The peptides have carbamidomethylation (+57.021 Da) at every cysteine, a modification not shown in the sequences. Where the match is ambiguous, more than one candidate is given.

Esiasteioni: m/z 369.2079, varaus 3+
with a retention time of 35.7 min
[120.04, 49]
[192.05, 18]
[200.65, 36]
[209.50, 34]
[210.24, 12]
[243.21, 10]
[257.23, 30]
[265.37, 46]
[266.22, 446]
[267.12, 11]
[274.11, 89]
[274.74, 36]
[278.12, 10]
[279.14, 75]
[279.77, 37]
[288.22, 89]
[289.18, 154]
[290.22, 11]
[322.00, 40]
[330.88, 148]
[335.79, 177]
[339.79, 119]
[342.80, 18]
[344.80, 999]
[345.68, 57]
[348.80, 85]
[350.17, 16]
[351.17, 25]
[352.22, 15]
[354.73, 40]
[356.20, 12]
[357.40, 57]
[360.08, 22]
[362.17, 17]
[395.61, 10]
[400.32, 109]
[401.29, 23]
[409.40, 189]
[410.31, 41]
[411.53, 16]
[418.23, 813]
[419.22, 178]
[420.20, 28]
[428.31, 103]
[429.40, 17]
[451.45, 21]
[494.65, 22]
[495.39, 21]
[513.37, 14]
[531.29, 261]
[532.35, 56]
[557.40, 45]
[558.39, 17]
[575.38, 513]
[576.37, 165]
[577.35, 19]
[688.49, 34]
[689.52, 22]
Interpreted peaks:
ion	m/z
immonium F	120.04
y4++	266.22
b5++	288.22
y2+	289.18
y5-H2O++	330.88
b6-H2O++	335.79
y5++	339.79
b6++	344.80
b7++	409.40
y3+	418.23
y3+ iso1	419.22
b4+	428.31
b4+ iso1	429.40
y4+	531.29
y4+ iso1	532.35
b5+	575.38
b5+ iso1	576.37
b6+	688.49
Best hit: RLGTFLENR
Conf.: 0.99
Molecular formula: C48H80N16O14 | Error: -1.9 ppm | Matched intensity: 78% | Bond coverage: 4 of 8 | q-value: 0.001 | Protein match: Histone acetyltransferase p300 (EP300, Q09472) | Protein positions: 1297-1305 | Cleavage: one end was not made by the enzyme | Residues whose order the peaks leave open: R1-T4, N8-R9

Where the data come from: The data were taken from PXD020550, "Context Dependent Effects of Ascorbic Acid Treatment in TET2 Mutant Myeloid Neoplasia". The biological material was derived from Homo sapiens. Proteins were digested with trypsin. Spectra were acquired by CID fragmentation; the instrument was LTQ Orbitrap Elite. Expect fragment mass errors of up to 0.5 m/z.